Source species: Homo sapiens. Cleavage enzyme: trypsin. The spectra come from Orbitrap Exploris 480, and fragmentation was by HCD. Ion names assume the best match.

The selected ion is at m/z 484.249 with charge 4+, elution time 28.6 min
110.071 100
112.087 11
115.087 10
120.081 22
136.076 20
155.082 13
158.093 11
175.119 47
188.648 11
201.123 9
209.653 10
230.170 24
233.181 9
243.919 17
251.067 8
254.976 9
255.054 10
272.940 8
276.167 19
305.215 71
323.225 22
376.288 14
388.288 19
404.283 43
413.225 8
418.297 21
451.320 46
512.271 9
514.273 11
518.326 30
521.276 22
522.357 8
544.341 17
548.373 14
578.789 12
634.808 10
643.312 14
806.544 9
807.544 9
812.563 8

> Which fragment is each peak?
175.12 is y1; 276.17 is y2; 413.23 is y3; 514.27 is y4; 643.31 is y5; 521.28 is y8(2+); 578.79 is y9(2+); 404.28 is b1; 518.33 is b2; 158.09 is y1-17; 512.27 is y8-18(2+); 376.29 is a1; 110.07 is imm(H); 112.09 is imm(R-17); 305.22 is intact tag

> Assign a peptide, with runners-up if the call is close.
(tmtpro)-VNMEDLREQ(deam)THTR
P(correct): 95%
Alternative assignments: nothing close

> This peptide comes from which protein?
Septin-6 (SEPTIN6, Q14141), residues 281 to 293 (shared; other genes: 1).

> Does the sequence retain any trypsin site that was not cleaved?
1: after R7.